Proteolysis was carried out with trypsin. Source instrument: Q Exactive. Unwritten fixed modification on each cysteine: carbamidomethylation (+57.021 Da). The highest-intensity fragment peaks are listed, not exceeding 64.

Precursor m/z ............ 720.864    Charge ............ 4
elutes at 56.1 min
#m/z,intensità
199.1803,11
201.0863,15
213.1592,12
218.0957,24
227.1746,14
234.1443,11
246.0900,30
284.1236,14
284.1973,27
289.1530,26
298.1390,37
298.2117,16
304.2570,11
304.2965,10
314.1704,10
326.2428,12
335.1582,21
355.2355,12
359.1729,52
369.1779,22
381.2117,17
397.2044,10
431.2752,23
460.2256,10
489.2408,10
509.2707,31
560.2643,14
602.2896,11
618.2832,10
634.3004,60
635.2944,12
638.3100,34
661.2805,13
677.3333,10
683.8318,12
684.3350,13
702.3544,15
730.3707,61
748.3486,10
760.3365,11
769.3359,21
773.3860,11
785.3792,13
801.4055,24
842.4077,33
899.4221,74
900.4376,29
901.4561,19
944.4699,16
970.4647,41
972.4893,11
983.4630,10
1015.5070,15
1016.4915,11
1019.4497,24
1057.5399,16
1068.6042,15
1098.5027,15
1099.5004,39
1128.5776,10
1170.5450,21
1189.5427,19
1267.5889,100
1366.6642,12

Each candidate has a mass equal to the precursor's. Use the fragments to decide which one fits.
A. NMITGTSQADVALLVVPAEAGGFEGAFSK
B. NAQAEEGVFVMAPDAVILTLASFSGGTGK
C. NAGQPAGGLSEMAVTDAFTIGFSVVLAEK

The peptide is NMITGTSQADVALLVVPAEAGGFEGAFSK (A). Matched b and y ions by option: 20 for A, 0 for B and 0 for C.

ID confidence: confident
Ion assignments: int(LL-CO) = 199.1803, int(AE) = 201.0863, int(LV) = 213.1592, a2+ = 218.0957, int(LL) = 227.1746, y2+ = 234.1443, b2+ = 246.0900, int(VAL) = 284.1973, int(PAE) = 298.1390, int(ALL) = 298.2117, int(LLV) = 326.2428, b3+ = 359.1729, int(PAEA) = 369.1779, y3+ = 381.2117, int(VPAE) = 397.2044, b4+ = 460.2256, y5+ = 509.2707, b6+ = 618.2832, y13++ = 634.3004, y6+ = 638.3100, y14++ = 683.8318, y14++ 13C = 684.3350, y7+ = 785.3792, y8+ = 842.4077, y9+ = 899.4221, y10+ = 970.4647, b10+ = 1019.4497, y11+ = 1099.5004, y12+ = 1170.5450, b12+ = 1189.5427, y13+ = 1267.5889, y14+ = 1366.6642